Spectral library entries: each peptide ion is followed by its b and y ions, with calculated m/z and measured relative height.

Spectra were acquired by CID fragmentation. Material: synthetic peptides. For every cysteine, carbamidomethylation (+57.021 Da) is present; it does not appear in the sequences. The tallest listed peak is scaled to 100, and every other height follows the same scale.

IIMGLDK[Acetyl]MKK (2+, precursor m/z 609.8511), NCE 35
227.175;15 b2
275.208;2 y2
358.216;1 b3
406.248;2 y3
415.237;4 b4
431.247;4 y7++
496.767;100 y8++
528.321;3 b5
553.309;27 y9++
576.354;18 y4
643.348;5 b6
691.381;15 y5
804.465;8 y6
813.454;3 b7
861.486;45 y7
944.494;6 b8
992.527;83 y8
1072.589;6 b9
1105.611;3 y9

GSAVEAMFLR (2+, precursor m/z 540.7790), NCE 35
175.119;10 y1
216.098;9 b3
288.203;21 y2
315.166;29 b4
383.699;2 y6++
433.234;8 y7++
435.271;45 y3
444.209;25 b5
468.752;14 y8++
512.268;12 y9++
515.246;26 b6
566.312;41 y4
637.349;55 y5
646.286;31 b7
766.392;100 y6
793.355;18 b8
865.460;19 y7
906.439;22 b9
936.497;6 y8

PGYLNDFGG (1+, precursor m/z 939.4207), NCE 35
318.145;10 b3
431.229;8 b4
509.199;3 y5
545.272;34 b5
622.283;9 y6
660.299;100 b6
785.346;5 y7
807.367;36 b7
842.368;3 y8
864.389;16 b8

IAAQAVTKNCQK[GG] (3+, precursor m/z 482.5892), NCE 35
185.128;8 b2
256.166;1 b3
261.156;4 y1
384.224;1 b4
396.195;1 y5++
446.719;4 y6++
455.261;2 b5
496.253;5 y7++
531.772;10 y8++
554.330;1 b6
593.306;2 b11++
595.801;7 y9++
631.320;100 y10++
663.288;2 y4
666.838;55 y11++
892.431;2 y6

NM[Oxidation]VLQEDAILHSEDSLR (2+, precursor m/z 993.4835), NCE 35
361.154;9 b3
375.235;26 y3
474.238;6 b4
490.262;7 y4
602.297;4 b5
619.305;10 y5
706.337;62 y6
731.339;5 b6
748.856;7 b13++
756.868;5 y13++
813.410;17 y14++
843.396;90 y7
846.366;15 b7
862.944;24 y15++
917.403;9 b8
936.462;4 y16++
956.480;100 y8
1030.487;15 b9
1069.564;24 y9
1140.601;47 y10
1143.571;13 b10
1255.628;27 y11
1280.630;24 b11
1367.662;6 b12
1384.670;26 y12
1496.705;11 b13
1512.729;20 y13
1611.732;22 b14
1625.813;15 y14
1724.881;4 y15
1811.848;3 b16

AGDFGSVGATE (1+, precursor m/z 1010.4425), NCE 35
320.145;1 y3
377.167;4 y4
391.161;2 b4
448.183;8 b5
476.235;14 y5
535.215;9 b6
563.267;9 y6
620.289;19 y7
634.283;72 b7
691.305;22 b8
762.342;97 b9
767.357;19 y8
863.389;100 b10
882.384;7 y9
939.405;1 y10

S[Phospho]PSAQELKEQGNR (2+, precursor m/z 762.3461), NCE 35
346.183;2 y3
474.242;5 y4
586.805;7 y10++
603.284;7 y5
630.321;88 y11++
678.847;100 y12++
680.229;2 b6
731.379;4 y6
844.464;3 y7
973.506;3 y8
1101.565;2 y9
1172.602;2 y10

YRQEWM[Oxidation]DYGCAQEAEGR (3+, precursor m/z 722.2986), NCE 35
232.140;20 y2
320.172;5 b2
345.164;5 y6++
361.183;23 y3
380.683;6 y7++
432.220;60 y4
448.230;3 b3
455.697;10 b6++
460.698;13 y8++
489.209;15 y9++
513.211;16 b7++
561.263;76 y5
570.741;24 y10++
577.273;17 b4
594.743;72 b8++
623.253;23 b9++
628.254;14 y11++
689.321;92 y6
701.772;24 y12++
703.269;66 b10++
738.787;37 b11++
760.358;73 y7
763.352;21 b5
794.811;21 y13++
802.816;80 b12++
859.333;8 y14++
867.338;82 b13++
902.856;40 b14++
910.388;18 b6
920.389;33 y8
923.362;6 y15++
967.378;71 b15++
977.411;100 y9
995.888;10 b16++
1001.413;1 y16++
1025.415;24 b7
1140.474;8 y10
1188.478;21 b8
1245.499;12 b9
1255.501;9 y11
1405.530;6 b10
1476.567;7 b11

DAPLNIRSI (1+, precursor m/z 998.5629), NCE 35
780.436;3 b7
812.499;4 y7
867.468;1 b8
883.536;100 y8